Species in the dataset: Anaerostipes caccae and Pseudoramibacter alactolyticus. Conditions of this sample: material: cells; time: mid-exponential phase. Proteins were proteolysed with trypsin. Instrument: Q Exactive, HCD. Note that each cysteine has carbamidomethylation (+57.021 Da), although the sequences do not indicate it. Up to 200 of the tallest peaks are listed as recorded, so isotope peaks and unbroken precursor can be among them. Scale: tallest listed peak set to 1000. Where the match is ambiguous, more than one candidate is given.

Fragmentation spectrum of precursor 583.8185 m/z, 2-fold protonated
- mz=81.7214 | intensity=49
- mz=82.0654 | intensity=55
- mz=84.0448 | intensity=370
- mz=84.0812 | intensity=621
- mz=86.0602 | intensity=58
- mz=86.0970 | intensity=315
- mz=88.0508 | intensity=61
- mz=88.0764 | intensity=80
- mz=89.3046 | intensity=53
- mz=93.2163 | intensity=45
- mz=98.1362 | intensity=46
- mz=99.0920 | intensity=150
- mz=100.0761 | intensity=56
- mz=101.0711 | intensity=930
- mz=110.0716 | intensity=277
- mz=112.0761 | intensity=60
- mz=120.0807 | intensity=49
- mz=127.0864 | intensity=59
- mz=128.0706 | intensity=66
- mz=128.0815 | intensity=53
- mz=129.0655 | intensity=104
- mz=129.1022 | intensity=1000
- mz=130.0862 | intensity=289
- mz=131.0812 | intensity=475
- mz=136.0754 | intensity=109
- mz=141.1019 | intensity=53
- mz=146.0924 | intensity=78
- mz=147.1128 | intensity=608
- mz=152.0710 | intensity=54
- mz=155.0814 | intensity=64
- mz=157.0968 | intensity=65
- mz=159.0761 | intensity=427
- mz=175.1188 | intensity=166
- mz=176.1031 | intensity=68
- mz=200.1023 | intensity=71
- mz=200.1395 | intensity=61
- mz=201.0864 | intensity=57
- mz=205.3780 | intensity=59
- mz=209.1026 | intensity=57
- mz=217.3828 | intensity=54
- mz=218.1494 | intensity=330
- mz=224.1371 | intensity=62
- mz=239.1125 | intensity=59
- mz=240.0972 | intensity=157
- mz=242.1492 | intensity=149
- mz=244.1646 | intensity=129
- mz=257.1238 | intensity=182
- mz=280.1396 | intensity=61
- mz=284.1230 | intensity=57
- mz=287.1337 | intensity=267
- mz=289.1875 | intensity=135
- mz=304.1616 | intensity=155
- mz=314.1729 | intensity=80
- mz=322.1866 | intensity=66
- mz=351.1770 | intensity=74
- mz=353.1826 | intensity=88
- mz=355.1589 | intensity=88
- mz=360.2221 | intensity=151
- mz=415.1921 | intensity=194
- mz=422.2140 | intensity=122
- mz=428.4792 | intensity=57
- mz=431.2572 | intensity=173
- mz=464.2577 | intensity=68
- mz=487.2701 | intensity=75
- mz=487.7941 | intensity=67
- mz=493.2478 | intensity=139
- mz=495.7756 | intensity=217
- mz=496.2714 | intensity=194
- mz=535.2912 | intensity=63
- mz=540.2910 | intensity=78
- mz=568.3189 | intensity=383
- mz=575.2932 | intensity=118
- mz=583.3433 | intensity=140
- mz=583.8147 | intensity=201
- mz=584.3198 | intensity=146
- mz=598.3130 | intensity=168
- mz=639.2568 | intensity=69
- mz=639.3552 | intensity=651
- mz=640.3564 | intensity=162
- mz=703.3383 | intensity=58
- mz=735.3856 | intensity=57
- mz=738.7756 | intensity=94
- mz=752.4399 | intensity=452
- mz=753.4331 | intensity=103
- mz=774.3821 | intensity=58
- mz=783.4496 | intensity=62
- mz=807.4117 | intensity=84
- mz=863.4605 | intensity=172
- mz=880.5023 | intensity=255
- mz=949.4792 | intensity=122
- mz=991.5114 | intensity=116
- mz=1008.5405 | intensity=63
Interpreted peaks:
Imm-Q-NH3	84.0448
Imm-K-NH3	84.0812
Imm-L/I	86.0970
Imm-Q	101.0711
Imm-H	110.0716
y1-H2O	129.1022
y1-NH3	130.0862
a2	131.0812
y1	147.1128
b2	159.0761
int(AQ)	200.1023
y2-H2O	200.1395
int(AH)	209.1026
y2	218.1494
int(QL)	242.1492
int(QQ)	257.1238
int(AHA)	280.1396
b3	287.1337
y3	289.1875
int(LAH)	322.1866
int(AHAA)	351.1770
y4	360.2221
b4	415.1921
y5	431.2572
y11 2+	540.2910
y6	568.3189
p-NH3 2+	575.2932
p 2+	583.8147
p 2+ isotope	584.3198
y7	639.3552
y7 isotope	640.3564
y8	752.4399
b8	807.4117
y9-NH3	863.4605
y9	880.5023
b10	949.4792
y10	1008.5405
Possible sequences:
- SAQQLAHAAAAK	almost certain, 99%
Modified residues: none
Elemental formula: C49H83N17O16
Calculated monoisotopic mass: 1165.6204 Da
From protein: Polymer-forming cytoskeletal (HMP0721_1933, E6MIU8)
Species: Pseudoramibacter alactolyticus
Order taken from the database: none